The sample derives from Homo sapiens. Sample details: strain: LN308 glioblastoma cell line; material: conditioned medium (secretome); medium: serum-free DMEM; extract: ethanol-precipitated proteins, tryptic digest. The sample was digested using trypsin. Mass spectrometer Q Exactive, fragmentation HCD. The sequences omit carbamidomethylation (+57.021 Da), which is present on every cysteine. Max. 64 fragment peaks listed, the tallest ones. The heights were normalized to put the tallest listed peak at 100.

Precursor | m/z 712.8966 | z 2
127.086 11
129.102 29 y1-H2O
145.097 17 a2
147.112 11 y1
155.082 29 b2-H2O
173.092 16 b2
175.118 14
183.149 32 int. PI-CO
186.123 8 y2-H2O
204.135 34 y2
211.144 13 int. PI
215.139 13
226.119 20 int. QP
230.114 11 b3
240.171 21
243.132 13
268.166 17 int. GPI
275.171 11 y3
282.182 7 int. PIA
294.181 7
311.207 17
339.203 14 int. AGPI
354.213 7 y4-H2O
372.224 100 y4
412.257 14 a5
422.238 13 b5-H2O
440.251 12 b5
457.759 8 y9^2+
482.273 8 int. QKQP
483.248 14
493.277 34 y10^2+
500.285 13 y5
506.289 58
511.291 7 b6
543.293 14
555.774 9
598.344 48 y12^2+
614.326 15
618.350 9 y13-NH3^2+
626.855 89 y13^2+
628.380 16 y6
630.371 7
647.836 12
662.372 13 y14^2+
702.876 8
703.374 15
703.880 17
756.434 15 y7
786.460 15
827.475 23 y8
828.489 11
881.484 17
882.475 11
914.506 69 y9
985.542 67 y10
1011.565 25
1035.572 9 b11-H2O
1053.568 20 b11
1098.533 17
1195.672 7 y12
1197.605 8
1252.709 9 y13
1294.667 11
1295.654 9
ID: TAGPIASAQKQPAGK [0.99]
Mods: none
Mass error: +0.2 ppm
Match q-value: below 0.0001
From protein: Microtubule-associated protein 4 (MAP4, P27816)
Protein's organism: Homo sapiens